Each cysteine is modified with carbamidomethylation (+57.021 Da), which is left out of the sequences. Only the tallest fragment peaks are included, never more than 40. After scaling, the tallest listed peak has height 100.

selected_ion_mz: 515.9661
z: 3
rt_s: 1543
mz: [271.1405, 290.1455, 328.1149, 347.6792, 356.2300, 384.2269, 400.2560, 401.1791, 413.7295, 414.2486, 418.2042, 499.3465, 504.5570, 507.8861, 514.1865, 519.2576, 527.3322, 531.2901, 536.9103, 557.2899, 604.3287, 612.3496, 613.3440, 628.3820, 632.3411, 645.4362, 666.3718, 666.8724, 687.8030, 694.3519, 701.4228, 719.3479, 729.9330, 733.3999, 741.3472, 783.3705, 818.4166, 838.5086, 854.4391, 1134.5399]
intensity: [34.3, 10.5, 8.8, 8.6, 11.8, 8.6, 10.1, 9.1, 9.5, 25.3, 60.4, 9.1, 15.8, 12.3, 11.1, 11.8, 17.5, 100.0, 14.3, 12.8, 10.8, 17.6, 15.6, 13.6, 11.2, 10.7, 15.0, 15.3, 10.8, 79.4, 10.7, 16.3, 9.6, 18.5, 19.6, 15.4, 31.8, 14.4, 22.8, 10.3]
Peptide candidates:
1. SGDSIVKDVSAVLKK | 0.60
Neutral mass: 1544.876 Da
Fragment ions: y13(2+) at 701.4228; y6 at 645.4362; y14(2+) at 729.9330
Probable second peptide in the scan: RLSGLTLLLPHGYEGQGPEHSSAR/5 at m/z 515.87, with b4 at 414.2486; b5 at 527.3322; b6 at 628.3820; y7 at 783.3705

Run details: Biological source: Myxococcus xanthus DK 1622. Conditions of this sample: strain: DK1622 background; material: cells. The digesting enzyme was trypsin. These are HCD spectra acquired on Orbitrap Exploris 480.